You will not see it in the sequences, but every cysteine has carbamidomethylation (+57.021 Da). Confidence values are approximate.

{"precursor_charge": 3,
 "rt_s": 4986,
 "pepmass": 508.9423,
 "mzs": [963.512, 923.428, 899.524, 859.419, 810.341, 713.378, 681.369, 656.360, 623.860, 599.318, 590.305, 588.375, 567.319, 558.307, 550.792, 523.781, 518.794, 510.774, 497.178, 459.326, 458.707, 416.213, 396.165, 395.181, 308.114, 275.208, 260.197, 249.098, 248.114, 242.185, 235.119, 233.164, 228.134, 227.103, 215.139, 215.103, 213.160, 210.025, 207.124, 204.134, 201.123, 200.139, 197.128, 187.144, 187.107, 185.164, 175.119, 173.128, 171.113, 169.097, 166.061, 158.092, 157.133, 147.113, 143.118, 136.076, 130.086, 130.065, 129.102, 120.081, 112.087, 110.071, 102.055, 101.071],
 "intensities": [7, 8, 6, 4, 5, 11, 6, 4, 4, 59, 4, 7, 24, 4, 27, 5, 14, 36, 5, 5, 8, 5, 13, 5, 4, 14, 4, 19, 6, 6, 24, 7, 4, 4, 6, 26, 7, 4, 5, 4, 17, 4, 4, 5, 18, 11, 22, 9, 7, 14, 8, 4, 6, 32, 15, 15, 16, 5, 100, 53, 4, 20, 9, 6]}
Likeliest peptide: VDIPHM[Oxidation]DIEALKK
How sure: 0.99
Precursor error: +2.2 ppm; Explained intensity: 49%; Backbone bonds with an ion: 9 of 12; Neutral mass: 1523.805 Da
Fragment ions:
imm E: 102.055
imm H: 110.071
y1-H2O: 129.102
y1-NH3: 130.086
y1: 147.113
a2: 187.107
b2: 215.103
y2: 275.208
y4: 459.326
int(PHM[Oxidation]D): 497.178
y9-CH4SO++: 518.794
y9++: 550.792
y10-CH4SO++: 567.319
y5: 588.375
y10++: 599.318
y12++: 713.378
y8-CH4SO: 899.524
y8: 963.512

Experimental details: organism=Homo sapiens. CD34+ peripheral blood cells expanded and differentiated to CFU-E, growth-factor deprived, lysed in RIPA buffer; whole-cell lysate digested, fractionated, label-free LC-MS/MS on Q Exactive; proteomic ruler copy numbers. Experimental condition: strain: primary erythroid progenitor (CFU-E) cells; material: whole cell lysate; clinical group: healthy donor; treatment: unstimulated, growth factor deprived; method: label-free LC-MS/MS, Q Exactive. Which fragmentation method? HCD.